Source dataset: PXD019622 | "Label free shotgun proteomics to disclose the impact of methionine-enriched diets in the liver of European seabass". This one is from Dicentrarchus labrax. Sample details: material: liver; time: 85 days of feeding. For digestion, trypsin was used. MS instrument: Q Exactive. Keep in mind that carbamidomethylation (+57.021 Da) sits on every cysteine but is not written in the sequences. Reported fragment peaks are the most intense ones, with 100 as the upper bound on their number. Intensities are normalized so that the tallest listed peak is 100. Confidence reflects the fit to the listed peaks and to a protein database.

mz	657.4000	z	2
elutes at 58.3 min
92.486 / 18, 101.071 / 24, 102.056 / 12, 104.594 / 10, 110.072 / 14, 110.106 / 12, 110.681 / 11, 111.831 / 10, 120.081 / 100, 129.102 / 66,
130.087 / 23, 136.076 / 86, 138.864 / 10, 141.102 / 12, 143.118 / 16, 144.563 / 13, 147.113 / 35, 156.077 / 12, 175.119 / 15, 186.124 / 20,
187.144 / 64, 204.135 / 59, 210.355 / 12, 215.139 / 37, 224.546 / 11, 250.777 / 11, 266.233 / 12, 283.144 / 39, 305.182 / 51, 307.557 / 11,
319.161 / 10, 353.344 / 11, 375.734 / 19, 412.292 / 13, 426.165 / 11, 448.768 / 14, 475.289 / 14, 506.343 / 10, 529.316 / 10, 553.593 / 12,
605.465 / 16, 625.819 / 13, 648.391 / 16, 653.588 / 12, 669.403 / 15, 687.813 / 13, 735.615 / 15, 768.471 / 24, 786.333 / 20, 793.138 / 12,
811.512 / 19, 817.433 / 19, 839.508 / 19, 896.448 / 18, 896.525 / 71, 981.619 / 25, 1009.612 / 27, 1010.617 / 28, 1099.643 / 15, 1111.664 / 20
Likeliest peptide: LREILRDLTGK 0.90
Chemical formula: C57H104N18O17
Error: +2.1 ppm
Share of listed intensity explained: 33%
Bonds covered: 4 of 10
Residues the ladder does not order: L1-D7
Peak labels:
896.525 → b7+
129.102 → y1-H2O+
204.135 → y2+
305.182 → y3+
147.113 → y1+
1010.617 → b8+ isotope
1009.612 → b8+
981.619 → a8+
130.087 → y1-NH3+
186.124 → y2-H2O+
648.391 → p-H2O++
448.768 → b7++
102.056 → imm. E